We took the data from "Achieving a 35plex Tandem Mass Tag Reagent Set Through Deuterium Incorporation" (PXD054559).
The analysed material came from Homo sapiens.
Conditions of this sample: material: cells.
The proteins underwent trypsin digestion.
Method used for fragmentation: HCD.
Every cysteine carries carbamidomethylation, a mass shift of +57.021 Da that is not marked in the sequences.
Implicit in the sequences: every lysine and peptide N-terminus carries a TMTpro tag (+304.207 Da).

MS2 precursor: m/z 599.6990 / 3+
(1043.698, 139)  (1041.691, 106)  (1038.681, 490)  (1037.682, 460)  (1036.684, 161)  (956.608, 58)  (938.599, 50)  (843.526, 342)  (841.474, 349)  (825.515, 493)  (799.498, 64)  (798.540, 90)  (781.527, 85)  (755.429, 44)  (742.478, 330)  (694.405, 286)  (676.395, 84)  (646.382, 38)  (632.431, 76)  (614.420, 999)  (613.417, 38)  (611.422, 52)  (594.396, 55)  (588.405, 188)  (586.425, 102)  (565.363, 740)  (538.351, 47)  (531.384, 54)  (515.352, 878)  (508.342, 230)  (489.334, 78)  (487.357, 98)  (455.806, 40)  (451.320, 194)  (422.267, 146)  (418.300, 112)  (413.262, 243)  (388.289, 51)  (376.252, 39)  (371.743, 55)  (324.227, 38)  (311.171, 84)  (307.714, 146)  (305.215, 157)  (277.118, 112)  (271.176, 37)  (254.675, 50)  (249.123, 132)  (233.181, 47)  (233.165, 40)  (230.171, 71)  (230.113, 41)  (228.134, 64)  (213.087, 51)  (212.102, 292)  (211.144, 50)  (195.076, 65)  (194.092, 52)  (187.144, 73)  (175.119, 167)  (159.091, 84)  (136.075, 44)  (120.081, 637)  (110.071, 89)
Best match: PLVQTIFEGGK
Confidence: 99%
Formula: C71[13C]14H139N15[15N]4O22; Share of listed intensity explained: 62%; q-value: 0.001; Protein's organism: Homo sapiens; Neutral mass: 1796.075 Da; Residues the ladder does not order: P1-L2
Fragment ions:
b3 614.420
b2 515.352
y3 565.363
imm(F) 120.081
b5-H2O 825.515
y5 841.474
b5 843.526
b4 742.478
internal QT-H2O 212.102
y4 694.405
y2 508.342
y1 451.320
cleaved tag 305.215
internal FE-CO 249.123
internal FE 277.118
a3 586.425
a2 487.357
y4-H2O 676.395
internal VQ 228.134
b6 956.608
b6-H2O 938.599
y2++ 254.675
internal QT 230.113